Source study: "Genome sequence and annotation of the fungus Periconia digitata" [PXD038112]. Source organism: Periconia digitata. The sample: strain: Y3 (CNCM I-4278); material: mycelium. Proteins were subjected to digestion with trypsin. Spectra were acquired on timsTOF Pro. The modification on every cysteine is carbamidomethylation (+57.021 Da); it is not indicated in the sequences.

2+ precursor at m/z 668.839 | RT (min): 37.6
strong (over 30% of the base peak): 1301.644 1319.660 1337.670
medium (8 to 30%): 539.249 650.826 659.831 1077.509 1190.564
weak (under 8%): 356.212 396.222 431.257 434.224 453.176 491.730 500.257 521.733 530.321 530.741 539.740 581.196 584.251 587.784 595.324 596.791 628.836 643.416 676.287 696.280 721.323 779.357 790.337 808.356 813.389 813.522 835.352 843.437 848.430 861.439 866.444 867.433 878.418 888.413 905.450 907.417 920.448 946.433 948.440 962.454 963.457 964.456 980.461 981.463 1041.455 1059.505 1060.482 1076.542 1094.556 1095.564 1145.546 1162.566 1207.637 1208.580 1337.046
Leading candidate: EILDGLLVGNLK, carrying an iron(III) ion in place of three protons (+52.911 Da) at an undetermined site [probable]
Protein's organism: Periconia digitata; Observed mass: 1335.663 Da
Interpreted peaks:
m/z 431.257: y4
m/z 530.321: y5
m/z 643.416: y6
m/z 813.522: y8
m/z 981.463: y9
m/z 1094.556: y10
m/z 1207.637: y11
m/z 356.212: b3
m/z 1190.564: b11
m/z 963.457: y9-18
m/z 1076.542: y10-18
m/z 1077.509: y10-17
m/z 888.413: b8-18
m/z 1162.566: a11
m/z 659.831: precursor-18(2+)